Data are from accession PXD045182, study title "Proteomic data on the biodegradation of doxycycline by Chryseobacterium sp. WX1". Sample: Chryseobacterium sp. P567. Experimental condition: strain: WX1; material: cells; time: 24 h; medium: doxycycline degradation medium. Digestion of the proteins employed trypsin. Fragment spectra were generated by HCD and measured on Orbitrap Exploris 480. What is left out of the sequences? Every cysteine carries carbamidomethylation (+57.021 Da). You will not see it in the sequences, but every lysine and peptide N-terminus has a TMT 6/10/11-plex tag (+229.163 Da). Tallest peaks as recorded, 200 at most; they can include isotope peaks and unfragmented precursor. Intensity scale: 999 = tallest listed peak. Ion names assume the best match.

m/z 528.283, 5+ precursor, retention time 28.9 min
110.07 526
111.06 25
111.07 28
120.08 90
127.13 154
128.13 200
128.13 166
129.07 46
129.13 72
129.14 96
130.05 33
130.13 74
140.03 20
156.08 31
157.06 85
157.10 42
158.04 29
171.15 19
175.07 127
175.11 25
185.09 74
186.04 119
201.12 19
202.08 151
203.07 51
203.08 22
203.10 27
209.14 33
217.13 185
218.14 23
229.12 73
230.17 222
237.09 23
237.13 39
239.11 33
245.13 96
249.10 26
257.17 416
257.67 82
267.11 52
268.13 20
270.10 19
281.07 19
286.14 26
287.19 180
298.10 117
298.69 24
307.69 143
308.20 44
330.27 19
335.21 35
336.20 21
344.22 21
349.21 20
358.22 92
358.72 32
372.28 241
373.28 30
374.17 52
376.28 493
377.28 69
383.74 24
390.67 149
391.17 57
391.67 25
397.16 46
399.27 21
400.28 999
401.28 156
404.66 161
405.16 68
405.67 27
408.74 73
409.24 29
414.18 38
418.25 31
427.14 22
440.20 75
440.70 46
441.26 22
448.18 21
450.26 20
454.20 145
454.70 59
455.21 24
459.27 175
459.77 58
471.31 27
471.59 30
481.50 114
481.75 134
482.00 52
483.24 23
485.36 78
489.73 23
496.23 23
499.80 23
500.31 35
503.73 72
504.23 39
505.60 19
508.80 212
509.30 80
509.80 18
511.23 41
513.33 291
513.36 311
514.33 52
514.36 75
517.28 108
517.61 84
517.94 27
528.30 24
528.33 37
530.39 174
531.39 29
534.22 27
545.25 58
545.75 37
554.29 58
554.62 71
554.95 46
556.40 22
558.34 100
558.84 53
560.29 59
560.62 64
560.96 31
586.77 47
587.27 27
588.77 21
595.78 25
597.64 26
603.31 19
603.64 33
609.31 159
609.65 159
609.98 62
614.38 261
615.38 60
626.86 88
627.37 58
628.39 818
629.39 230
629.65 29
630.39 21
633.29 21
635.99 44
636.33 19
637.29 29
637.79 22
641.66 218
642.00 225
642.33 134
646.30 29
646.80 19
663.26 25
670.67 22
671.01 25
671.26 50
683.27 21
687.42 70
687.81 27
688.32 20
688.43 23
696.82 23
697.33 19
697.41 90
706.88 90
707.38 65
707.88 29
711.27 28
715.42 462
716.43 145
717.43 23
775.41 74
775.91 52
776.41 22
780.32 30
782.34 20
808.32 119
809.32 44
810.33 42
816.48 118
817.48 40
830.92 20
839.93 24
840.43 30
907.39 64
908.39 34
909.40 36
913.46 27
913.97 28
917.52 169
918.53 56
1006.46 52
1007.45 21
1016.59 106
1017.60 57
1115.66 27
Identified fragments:
376.28: y1
513.33: y2
257.17: y2++
614.38: y3
307.69: y3++
358.22: y4++
816.48: y5
408.74: y5++
917.52: y6
459.27: y6++
1016.59: y7
508.80: y7++
1115.66: y8
558.34: y8++
626.86: y9++
418.25: y9+++
706.88: y10++
471.59: y10+++
775.41: y11++
517.28: y11+++
839.93: y12++
560.29: y12+++
913.46: y13++
609.31: y13+++
670.67: y15+++
287.19: b1
400.28: b2
513.36: b3
628.39: b4
715.42: b5
641.66: b15+++
298.69: y3-H2O++
349.21: y4-H2O++
450.26: y6-H2O++
499.80: y7-H2O++
830.92: y12-H2O++
697.41: b5-H2O
372.28: a2
485.36: a3
687.42: a5
157.10: int. SP-CO
175.07: int. N[+0.9840]S-CO
175.11: int. TT-CO
185.09: int. SP
201.12: int. VT
203.07: int. N[+0.9840]S
203.10: int. TT
209.14: int. HV-CO
217.13: int. PF-CO
229.12: int. LN[+0.9840]
237.13: int. HV
239.11: int. TH
245.13: int. PF
249.10: int. EH-H2O
267.11: int. EH
270.10: int. HC-CO
298.10: int. HC
336.20: int. HVV
374.17: int. PFE
397.16: int. CHV
414.18: int. FEH
427.14: int. EHC
496.23: int. CHVV
511.23: int. PFEH
534.22: int. HCHV
671.26: int. PFEHC
808.32: int. PFEHCH
110.07: imm H
120.08: imm F
230.17: cleaved tag
127.13: tag reporter
128.13: tag reporter
128.13: tag reporter
129.13: tag reporter
129.14: tag reporter
130.13: tag reporter
111.07: imm H isotope
218.14: int. PF-CO isotope
257.67: y2++ isotope
308.20: y3++ isotope
358.72: y4++ isotope
373.28: a2 isotope
377.28: y1 isotope
401.28: b2 isotope
409.24: y5++ isotope
459.77: y6++ isotope
509.30: y7++ isotope
509.80: y7++ 2nd isotope
514.33: y2 isotope
514.36: b3 isotope
517.61: y11+++ isotope
517.94: y11+++ 2nd isotope
558.84: y8++ isotope
560.62: y12+++ isotope
560.96: y12+++ 2nd isotope
609.65: y13+++ isotope
609.98: y13+++ 2nd isotope
615.38: y3 isotope
627.37: y9++ isotope
629.39: b4 isotope
630.39: b4 2nd isotope
642.00: b15+++ isotope
642.33: b15+++ 2nd isotope
671.01: y15+++ isotope
688.43: a5 isotope
707.38: y10++ isotope
707.88: y10++ 2nd isotope
716.43: b5 isotope
717.43: b5 2nd isotope
775.91: y11++ isotope
776.41: y11++ 2nd isotope
809.32: int. PFEHCH isotope
810.33: int. PFEHCH 2nd isotope
817.48: y5 isotope
840.43: y12++ isotope
913.97: y13++ isotope
918.53: y6 isotope
1017.60: y7 isotope
Top candidate: GLLN[+0.9840]SPFEHCHVVTTTTHK - almost certain
PTMs: deamidation on N4
Formula: C111[13C]8H187N29[15N]2O34S
Intensity explained: 78%
Cleavages seen: 18 of 18
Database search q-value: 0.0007
Source protein: Serine hydroxymethyltransferase (glyA, A0AAD0YTT6)
Position in protein: 201-219
Order not fixed by the main ion series: none